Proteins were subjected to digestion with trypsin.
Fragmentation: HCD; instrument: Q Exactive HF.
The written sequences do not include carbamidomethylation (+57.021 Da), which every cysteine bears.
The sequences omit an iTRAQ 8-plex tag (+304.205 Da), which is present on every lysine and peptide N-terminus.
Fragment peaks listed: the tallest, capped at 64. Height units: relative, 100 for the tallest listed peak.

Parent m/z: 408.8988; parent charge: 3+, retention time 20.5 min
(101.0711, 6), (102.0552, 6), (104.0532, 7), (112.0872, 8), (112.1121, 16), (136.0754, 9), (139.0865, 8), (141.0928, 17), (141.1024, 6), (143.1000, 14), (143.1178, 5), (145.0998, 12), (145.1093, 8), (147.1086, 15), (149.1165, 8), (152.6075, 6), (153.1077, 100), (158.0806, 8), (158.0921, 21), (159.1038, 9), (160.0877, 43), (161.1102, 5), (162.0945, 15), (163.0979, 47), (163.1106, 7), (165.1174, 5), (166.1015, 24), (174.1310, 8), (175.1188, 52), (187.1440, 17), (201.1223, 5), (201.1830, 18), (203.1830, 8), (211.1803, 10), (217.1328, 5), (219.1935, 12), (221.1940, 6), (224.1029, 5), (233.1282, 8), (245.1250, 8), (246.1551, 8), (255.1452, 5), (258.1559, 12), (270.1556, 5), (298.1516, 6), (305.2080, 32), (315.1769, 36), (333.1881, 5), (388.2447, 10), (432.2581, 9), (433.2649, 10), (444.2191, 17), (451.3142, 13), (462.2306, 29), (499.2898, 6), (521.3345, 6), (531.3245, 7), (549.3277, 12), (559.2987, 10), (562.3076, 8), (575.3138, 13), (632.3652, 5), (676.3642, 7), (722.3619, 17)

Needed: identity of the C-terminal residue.
Arginine, symbol R.

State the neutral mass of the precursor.
The neutral mass is 1223.675 Da, from (m/z − 1.00728) × 3.

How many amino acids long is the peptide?
Peptide length = 8 residues.

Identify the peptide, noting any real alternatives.
1. PFTIESAR: 0.99

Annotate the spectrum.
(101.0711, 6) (n/a), (102.0552, 6) (E immonium), (104.0532, 7) (n/a), (112.0872, 8) (R-NH3 immonium), (112.1121, 16) (n/a), (136.0754, 9) (n/a), (139.0865, 8) (n/a), (141.0928, 17) (n/a), (141.1024, 6) (n/a), (143.1000, 14) (n/a), (143.1178, 5) (n/a), (145.0998, 12) (n/a), (145.1093, 8) (n/a), (147.1086, 15) (n/a), (149.1165, 8) (n/a), (152.6075, 6) (n/a), (153.1077, 100) (n/a), (158.0806, 8) (n/a), (158.0921, 21) (y1-NH3), (159.1038, 9) (n/a), (160.0877, 43) (n/a), (161.1102, 5) (n/a), (162.0945, 15) (n/a), (163.0979, 47) (n/a), (163.1106, 7) (n/a), (165.1174, 5) (n/a), (166.1015, 24) (n/a), (174.1310, 8) (n/a), (175.1188, 52) (y1), (187.1440, 17) (n/a), (201.1223, 5) (n/a), (201.1830, 18) (n/a), (203.1830, 8) (n/a), (211.1803, 10) (n/a), (217.1328, 5) (n/a), (219.1935, 12) (n/a), (221.1940, 6) (n/a), (224.1029, 5) (n/a), (233.1282, 8) (n/a), (245.1250, 8) (n/a), (246.1551, 8) (y2), (255.1452, 5) (n/a), (258.1559, 12) (n/a), (270.1556, 5) (n/a), (298.1516, 6) (n/a), (305.2080, 32) (n/a), (315.1769, 36) (y3-H2O), (333.1881, 5) (y3), (388.2447, 10) (n/a), (432.2581, 9) (n/a), (433.2649, 10) (n/a), (444.2191, 17) (y4-H2O), (451.3142, 13) (n/a), (462.2306, 29) (y4), (499.2898, 6) (n/a), (521.3345, 6) (a2), (531.3245, 7) (b2-H2O), (549.3277, 12) (b2), (559.2987, 10) (n/a), (562.3076, 8) (n/a), (575.3138, 13) (y5), (632.3652, 5) (b3-H2O), (676.3642, 7) (y6), (722.3619, 17) (n/a)

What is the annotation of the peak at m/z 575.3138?
m/z 575.3138 = y5; the last 5 residues (IESAR), charge 1+.